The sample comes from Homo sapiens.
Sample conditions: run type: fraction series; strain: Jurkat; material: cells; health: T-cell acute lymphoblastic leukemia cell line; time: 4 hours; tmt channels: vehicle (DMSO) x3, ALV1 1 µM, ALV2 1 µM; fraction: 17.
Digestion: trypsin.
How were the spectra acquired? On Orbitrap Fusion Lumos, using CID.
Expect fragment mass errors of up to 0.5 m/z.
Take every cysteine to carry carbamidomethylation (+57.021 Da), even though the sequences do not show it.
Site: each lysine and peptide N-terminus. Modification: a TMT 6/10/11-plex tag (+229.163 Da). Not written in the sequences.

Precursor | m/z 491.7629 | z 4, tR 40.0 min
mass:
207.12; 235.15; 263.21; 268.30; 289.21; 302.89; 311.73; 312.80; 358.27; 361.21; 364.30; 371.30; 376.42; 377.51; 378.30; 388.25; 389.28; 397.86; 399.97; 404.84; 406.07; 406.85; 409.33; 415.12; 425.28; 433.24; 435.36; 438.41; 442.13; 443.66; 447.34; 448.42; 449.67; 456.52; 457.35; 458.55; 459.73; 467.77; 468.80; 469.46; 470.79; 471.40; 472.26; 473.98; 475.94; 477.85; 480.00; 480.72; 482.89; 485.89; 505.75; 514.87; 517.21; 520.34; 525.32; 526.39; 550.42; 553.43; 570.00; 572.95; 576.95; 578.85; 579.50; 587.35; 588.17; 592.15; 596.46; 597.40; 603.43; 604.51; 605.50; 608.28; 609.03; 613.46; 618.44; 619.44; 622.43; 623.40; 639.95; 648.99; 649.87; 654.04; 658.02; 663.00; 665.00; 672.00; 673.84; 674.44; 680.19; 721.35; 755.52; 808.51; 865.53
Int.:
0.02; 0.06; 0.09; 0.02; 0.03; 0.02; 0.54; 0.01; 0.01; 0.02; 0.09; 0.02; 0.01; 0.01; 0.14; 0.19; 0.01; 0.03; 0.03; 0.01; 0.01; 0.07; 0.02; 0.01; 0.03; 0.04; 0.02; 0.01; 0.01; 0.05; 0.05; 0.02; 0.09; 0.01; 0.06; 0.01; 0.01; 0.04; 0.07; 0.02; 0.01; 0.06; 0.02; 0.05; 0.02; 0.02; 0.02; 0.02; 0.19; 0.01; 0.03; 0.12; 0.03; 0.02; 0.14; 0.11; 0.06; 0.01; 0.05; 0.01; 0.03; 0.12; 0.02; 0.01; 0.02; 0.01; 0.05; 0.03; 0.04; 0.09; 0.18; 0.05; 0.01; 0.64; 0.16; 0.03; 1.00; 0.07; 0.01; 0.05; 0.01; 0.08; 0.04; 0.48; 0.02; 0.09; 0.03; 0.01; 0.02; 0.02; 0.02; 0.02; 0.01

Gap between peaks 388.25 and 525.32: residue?
Observed difference: 137.07. Matching residue: histidine (H). Residue mass: 137.06.

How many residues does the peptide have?
The peptide is 16 residues long.

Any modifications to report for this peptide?
No modifications to list.

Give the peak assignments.
289.21 -> y2 +NR, 388.25 -> y3 +V, 525.32 -> y4 +H, 263.21 -> y4(2+), 622.43 -> y5 +P, 311.73 -> y5(2+), 433.24 -> y8(2+) +GSV, 468.80 -> y9(2+) +A, 576.95 -> y11(2+) +TD, 605.50 -> y12(2+) +G, 673.84 -> y13(2+) +H, 449.67 -> y13(3+), 471.40 -> b2 +QL, 618.44 -> b3 +F, 378.30 -> b4(2+) +H, 457.35 -> b6(2+) +GT, 514.87 -> b7(2+) +D, 550.42 -> b8(2+) +A, 578.85 -> b9(2+) +G, 672.00 -> b11(2+) +SV, 613.46 -> b10-H2O(2+), 663.00 -> b11-H2O(2+), 389.28 -> y3 iso1, 472.26 -> b2 iso1, 619.44 -> b3 iso1, 623.40 -> y5 iso1

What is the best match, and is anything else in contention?
QLFHGTDAGSVPHVNR, 0.99

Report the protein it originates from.
Protein mono-ADP-ribosyltransferase PARP14 (PARP14, Q460N5), residues 1679 to 1694.

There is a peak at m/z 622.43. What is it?
Identity of m/z 622.43: y5 - the last 5 residues (PHVNR), charge 1+.

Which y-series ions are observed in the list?
y2, y3, y4, y5, y8, y9, y11, y12 and y13.